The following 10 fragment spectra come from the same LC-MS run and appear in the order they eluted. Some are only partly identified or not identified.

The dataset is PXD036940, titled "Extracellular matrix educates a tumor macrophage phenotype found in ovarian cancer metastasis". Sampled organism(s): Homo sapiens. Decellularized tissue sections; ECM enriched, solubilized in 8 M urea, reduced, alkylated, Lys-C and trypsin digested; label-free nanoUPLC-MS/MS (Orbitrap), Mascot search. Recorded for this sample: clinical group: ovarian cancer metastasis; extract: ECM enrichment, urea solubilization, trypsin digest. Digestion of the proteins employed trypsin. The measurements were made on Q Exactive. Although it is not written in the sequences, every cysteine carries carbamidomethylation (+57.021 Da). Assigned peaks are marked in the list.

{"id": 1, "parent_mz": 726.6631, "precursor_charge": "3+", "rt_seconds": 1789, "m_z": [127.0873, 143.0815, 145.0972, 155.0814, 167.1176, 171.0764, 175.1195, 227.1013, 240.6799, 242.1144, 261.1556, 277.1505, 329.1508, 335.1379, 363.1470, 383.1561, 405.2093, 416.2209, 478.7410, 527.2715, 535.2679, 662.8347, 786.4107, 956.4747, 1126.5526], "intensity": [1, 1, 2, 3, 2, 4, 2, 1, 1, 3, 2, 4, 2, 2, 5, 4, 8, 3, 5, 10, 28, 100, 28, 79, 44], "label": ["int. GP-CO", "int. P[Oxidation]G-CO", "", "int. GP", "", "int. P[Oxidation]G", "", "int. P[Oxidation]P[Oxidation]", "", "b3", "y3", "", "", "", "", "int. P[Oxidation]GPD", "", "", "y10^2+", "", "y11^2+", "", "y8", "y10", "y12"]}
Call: GAP[Oxidation]GPDGNNGAQGP[Oxidation]P[Oxidation]GP[Oxidation]QGVQGGK
Match confidence: less likely, 35%
Not ruled out: another sequence or form (more likely than not, 65%)
Measured neutral mass: 2176.967 Da

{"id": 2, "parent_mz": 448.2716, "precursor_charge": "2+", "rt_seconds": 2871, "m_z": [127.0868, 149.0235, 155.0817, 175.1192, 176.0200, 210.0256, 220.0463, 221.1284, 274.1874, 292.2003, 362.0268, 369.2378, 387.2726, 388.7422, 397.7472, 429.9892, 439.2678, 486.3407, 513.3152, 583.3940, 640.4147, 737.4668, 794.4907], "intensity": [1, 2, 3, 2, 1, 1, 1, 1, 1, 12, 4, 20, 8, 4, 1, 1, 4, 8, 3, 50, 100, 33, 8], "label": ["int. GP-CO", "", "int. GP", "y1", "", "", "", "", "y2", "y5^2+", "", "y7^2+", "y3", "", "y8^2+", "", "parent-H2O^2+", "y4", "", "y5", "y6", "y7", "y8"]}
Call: TGPGPVLVR
Match confidence: almost certain, 99%
Mass error: -0.1 ppm; Explained intensity: 93%; Bond coverage: 8 of 8; Taxon: Homo sapiens; Measured neutral mass: 894.529 Da; Residues whose order the peaks leave open: none

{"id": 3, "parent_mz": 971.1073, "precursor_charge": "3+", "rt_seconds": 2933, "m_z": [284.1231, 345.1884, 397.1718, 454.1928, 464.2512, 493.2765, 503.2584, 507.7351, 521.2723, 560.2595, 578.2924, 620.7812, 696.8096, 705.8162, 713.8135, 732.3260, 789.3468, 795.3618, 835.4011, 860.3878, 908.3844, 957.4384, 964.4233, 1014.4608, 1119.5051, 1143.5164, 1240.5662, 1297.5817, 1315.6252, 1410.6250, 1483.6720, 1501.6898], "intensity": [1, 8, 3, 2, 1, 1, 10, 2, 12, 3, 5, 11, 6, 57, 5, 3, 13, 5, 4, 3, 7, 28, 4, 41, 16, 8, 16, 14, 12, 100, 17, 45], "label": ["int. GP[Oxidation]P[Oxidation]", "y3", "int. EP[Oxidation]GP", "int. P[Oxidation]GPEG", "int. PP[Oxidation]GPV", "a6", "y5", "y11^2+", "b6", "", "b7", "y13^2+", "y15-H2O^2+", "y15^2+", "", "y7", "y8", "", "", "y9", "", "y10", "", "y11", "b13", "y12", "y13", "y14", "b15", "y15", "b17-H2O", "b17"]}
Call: GPP[Oxidation]GPVGP[Oxidation]P[Oxidation]GSNGPVGEP[Oxidation]GPEGPAGNDGTP[Oxidation]GR
Match confidence: less likely, 30%
Not ruled out: another sequence or form (more likely than not, 70%)
Measured neutral mass: 2910.300 Da

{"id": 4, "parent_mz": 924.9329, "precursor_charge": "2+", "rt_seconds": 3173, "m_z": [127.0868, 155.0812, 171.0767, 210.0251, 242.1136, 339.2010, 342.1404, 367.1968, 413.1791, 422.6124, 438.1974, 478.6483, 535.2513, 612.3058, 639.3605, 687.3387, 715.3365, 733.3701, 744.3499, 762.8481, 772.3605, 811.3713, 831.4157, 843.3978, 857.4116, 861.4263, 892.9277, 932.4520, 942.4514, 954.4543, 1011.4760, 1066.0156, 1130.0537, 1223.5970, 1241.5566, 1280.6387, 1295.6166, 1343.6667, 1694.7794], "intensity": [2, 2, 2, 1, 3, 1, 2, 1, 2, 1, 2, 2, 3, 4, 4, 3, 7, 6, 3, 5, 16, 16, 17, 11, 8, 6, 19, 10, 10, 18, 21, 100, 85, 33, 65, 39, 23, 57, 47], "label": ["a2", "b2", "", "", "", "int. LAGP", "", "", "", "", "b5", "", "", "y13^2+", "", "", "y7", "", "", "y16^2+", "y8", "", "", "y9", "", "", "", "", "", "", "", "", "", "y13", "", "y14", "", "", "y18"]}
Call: GPP[Oxidation]GP[Oxidation]MGPP[Oxidation]GLAGPP[Oxidation]GESGR
Match confidence: less likely, 25%
Not ruled out: GPP[Oxidation]GPM[Oxidation]GPP[Oxidation]GLAGPP[Oxidation]GESGR (less likely, 5%); another sequence or form (more likely than not, 70%)
The site of the modification is ambiguous.
Measured neutral mass: 1847.851 Da

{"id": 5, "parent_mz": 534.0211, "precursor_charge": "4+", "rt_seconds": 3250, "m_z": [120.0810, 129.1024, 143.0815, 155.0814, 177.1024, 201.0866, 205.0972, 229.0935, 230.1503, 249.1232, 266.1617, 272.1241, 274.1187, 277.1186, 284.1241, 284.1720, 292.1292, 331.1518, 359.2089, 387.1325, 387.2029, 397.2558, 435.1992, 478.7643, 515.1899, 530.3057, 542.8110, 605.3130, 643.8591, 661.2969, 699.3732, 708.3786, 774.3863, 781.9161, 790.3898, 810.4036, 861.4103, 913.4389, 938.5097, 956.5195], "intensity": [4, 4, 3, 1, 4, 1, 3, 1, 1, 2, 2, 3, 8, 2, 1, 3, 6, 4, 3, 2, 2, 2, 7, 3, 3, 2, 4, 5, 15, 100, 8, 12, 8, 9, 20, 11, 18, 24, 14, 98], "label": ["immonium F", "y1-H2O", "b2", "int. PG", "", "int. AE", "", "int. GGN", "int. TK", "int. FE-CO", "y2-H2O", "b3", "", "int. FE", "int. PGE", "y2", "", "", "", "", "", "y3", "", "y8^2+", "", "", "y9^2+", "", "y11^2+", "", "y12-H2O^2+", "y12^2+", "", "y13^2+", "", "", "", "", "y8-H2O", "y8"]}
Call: AAEAGGNFETTKPGELYIHK
Match confidence: highly likely, 90%
Mass error: +0.7 ppm; Explained intensity: 46%; Bond coverage: 9 of 19; Taxon: Homo sapiens; Measured neutral mass: 2132.055 Da; Residues whose order the peaks leave open: A4-N7, P13-Y17, H19-K20

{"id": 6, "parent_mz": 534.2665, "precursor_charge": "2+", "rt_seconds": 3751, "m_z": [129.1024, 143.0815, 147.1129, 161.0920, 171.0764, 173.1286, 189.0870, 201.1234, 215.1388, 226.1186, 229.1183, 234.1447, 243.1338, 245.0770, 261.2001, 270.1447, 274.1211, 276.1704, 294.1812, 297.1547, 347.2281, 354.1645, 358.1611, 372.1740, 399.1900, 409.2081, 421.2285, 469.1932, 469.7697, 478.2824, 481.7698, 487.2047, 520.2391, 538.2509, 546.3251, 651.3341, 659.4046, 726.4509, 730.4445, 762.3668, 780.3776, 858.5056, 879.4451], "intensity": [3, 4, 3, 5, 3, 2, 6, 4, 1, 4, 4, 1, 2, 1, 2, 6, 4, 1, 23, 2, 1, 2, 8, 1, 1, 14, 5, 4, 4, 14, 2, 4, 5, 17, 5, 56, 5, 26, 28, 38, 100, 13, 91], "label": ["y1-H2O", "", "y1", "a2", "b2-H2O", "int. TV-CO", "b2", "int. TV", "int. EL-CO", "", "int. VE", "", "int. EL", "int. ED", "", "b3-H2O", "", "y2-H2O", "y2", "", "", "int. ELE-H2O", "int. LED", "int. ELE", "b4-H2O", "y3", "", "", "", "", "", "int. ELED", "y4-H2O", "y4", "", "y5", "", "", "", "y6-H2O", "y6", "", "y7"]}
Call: STVELEDFK
Match confidence: almost certain, 99%
Mass error: +0.2 ppm; Explained intensity: 76%; Bond coverage: 7 of 8; Taxon: Homo sapiens; Measured neutral mass: 1066.518 Da; Residues whose order the peaks leave open: S1-T2

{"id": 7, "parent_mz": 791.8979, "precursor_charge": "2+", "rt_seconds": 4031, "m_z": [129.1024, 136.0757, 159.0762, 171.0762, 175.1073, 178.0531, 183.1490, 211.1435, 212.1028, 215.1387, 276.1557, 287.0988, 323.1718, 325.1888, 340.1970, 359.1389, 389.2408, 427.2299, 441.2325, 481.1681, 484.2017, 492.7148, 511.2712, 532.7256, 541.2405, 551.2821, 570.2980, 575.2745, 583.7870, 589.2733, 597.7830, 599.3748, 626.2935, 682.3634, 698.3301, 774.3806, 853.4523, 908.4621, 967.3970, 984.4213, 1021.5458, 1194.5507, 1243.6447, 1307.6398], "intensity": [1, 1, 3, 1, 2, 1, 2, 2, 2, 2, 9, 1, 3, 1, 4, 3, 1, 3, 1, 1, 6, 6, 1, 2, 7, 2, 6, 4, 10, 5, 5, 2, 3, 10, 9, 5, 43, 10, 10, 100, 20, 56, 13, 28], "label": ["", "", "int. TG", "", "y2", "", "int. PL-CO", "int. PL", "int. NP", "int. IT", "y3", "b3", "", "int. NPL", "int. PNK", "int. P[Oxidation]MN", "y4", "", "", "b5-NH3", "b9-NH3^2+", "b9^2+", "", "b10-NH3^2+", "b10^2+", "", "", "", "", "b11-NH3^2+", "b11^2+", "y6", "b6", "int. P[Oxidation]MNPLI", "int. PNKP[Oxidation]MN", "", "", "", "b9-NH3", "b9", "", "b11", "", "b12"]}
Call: GDNPNKP[Oxidation]MNPLITGV
Match confidence: about even, 50%
Not ruled out: GDNPNKPM[Oxidation]NPLITGV (about even, 50%)
The site of the modification is ambiguous.
Taxon: Homo sapiens; Measured neutral mass: 1581.781 Da

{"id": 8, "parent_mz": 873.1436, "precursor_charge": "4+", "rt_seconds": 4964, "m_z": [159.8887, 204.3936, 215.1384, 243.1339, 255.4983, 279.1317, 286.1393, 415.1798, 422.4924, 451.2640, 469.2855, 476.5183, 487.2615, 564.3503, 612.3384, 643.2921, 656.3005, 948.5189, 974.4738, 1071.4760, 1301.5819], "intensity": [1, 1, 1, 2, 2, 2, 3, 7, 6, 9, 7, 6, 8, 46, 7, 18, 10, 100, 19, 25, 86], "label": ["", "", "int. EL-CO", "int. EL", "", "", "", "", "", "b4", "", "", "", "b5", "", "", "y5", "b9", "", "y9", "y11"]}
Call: SILHIPSAELEDSGTYTCN[Deamidated]VTESVNDHQDEK
Match confidence: about even, 55%
Not ruled out: another sequence or form (about even, 45%)
Measured neutral mass: 3488.545 Da

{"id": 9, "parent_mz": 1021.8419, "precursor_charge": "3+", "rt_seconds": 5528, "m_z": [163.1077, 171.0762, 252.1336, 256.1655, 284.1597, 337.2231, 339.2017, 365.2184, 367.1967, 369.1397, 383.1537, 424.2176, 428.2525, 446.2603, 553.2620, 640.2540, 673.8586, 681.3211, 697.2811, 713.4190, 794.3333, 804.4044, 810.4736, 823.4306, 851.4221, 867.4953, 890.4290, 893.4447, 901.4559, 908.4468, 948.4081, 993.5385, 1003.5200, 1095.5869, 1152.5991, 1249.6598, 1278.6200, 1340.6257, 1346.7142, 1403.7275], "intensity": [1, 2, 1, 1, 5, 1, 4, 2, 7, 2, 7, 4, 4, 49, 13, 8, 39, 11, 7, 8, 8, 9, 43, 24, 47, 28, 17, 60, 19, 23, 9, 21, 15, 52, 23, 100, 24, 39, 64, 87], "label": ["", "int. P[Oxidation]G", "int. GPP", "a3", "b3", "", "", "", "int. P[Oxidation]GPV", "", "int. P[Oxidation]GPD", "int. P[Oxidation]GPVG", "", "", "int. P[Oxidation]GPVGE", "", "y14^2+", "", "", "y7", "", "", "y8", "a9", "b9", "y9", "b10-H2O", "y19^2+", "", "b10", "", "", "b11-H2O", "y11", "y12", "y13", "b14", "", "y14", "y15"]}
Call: GIP[Oxidation]GPVGEQGLP[Oxidation]GSP[Oxidation]GPDGPPGPMGPP[Oxidation]GLP[Oxidation]GLK
Match confidence: less likely, 35%
Not ruled out: another sequence or form (more likely than not, 65%)
Measured neutral mass: 3062.504 Da

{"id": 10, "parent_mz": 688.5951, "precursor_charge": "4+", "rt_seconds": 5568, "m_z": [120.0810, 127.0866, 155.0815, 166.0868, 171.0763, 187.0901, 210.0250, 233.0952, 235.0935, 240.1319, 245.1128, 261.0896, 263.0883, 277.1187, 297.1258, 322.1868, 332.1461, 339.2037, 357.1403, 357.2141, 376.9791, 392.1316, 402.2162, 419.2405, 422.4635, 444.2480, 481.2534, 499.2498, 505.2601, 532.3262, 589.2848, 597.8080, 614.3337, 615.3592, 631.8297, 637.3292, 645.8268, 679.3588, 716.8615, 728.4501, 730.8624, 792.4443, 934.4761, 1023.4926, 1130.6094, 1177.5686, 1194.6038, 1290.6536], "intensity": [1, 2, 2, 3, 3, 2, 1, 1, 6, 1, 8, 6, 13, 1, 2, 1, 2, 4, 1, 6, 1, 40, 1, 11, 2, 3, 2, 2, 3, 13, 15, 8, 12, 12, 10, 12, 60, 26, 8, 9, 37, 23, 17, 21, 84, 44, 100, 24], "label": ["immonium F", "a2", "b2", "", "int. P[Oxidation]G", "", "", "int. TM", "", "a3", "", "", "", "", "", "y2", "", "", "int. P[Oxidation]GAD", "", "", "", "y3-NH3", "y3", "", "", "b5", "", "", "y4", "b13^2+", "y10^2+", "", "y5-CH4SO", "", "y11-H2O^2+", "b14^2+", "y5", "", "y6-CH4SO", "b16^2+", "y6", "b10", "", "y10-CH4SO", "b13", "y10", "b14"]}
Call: GPP[Oxidation]GRP[Oxidation]GLP[Oxidation]GADGLP[Oxidation]GPP[Oxidation]GTMLM[Oxidation]LPFR
Match confidence: less likely, 35%
Not ruled out: another sequence or form (more likely than not, 65%)
Measured neutral mass: 2750.351 Da